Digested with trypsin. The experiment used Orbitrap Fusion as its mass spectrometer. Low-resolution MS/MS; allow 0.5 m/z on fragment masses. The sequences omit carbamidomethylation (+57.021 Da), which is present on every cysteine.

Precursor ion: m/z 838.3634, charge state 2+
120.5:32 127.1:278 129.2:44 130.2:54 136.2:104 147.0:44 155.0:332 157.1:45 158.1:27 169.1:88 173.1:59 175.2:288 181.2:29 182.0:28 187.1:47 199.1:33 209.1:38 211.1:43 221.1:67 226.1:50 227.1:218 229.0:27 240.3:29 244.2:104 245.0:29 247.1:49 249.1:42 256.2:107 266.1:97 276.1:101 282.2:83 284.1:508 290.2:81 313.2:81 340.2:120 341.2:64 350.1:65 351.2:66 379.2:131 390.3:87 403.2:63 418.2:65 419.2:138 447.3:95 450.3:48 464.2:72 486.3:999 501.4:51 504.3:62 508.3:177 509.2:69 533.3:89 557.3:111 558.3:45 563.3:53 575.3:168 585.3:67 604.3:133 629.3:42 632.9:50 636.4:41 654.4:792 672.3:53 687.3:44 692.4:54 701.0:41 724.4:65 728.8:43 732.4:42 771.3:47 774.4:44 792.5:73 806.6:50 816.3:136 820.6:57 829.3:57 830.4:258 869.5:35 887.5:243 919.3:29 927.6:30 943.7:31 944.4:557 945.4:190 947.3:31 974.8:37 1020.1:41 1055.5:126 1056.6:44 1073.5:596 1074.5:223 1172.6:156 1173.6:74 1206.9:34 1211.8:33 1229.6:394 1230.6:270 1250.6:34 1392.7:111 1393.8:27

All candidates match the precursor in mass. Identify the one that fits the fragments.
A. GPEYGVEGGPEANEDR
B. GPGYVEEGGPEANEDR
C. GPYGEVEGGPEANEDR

A (GPEYGVEGGPEANEDR). Totals of matched b and y ions: 18 for A, 12 for B and 14 for C.

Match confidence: high, 99%
Peak annotations:
ion	m/z
y1	175.2
y2	290.2
y3	419.2
y4	533.3
y5	604.3
y7	830.4
y8	887.5
y9	944.4
y10	1073.5
y11	1172.6
y12	1229.6
y13	1392.7
b2	155.0
b3	284.1
b4	447.3
b5	504.3
b7	732.4
y1-H2O	157.1
y10-H2O	1055.5
b3-H2O	266.1
b5-H2O	486.3
b6-H2O	585.3
b8-H2O	771.3
a2	127.1
a3	256.2
a6	575.3
imm. Y	136.2
y9+i	945.4
y10-H2O+i	1056.6
y10+i	1074.5
y11+i	1173.6
y12+i	1230.6
y13+i	1393.8